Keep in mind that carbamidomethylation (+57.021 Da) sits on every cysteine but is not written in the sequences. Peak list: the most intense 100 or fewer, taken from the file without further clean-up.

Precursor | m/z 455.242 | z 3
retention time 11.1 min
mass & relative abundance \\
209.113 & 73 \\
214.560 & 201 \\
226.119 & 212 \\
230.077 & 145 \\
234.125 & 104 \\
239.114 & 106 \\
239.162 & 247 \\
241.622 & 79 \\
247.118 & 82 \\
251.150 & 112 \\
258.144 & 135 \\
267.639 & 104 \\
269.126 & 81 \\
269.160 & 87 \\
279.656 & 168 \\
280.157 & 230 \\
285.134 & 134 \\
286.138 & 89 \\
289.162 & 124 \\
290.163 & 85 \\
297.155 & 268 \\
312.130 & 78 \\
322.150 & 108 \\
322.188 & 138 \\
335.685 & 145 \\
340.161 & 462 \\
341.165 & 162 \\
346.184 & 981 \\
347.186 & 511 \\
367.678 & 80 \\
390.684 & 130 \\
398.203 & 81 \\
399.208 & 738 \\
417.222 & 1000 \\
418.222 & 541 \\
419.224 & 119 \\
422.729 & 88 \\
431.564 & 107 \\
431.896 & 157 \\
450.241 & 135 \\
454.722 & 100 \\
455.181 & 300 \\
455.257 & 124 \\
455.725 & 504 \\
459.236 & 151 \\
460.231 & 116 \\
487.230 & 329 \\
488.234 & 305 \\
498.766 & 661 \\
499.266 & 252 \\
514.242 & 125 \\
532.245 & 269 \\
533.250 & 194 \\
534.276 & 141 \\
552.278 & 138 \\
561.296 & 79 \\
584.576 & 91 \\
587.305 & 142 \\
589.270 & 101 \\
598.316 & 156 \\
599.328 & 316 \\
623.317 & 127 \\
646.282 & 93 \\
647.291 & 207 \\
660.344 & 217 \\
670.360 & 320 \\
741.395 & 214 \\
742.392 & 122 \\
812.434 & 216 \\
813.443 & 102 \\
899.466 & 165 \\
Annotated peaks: 226.119 b3, 269.160 a4, 297.155 b4, 335.685 y5 2+, 398.203 y7-NH3 2+, 399.208 y3, 431.564 y13 3+, 431.896 y13 3+ isotope, 450.241 y8 2+, 498.766 y9 2+, 499.266 y9 2+ isotope, 534.276 y10 2+, 552.278 b7, 561.296 y11-NH3 2+, 598.316 y12 2+, 599.328 y4, 623.317 b8, 670.360 y5, 741.395 y6, 742.392 y6 isotope, 812.434 y7, 813.443 y7 isotope, 899.466 y8
Assignment: APGAAPSAAAK(lac)SHR (90%)
PTMs: lactylation on K11
Explained intensity: 33%
Backbone bonds with an ion: 11 of 13
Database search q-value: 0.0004
Protein: Krueppel-like factor 16 (KLF16, Q9BXK1)
Residues: 115-128
Stretches of unproven order: S12-R14

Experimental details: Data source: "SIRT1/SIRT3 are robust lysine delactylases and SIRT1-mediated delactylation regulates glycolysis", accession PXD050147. Taxonomy: Homo sapiens. The study asks whether the sirtuins SIRT1 and SIRT3 remove lysine lactylation (Kla) and which proteins they target. Proteins from wild-type, SIRT1 knockout and SIRT3 knockout HepG2 cells were digested, and lactylated or acetylated peptides were enriched with pan-specific antibodies and quantified. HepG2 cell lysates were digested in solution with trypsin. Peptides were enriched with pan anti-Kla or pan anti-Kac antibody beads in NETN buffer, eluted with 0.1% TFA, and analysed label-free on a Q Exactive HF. Sample details: strain: HepG2; material: cells; health: hepatoblastoma; genotype: SIRT1 knockout; extract: lysine lactylation peptide enrichment (pan anti-Kla). Peptides were produced with trypsin as the protease. Instrument: Q Exactive HF; fragmentation: HCD.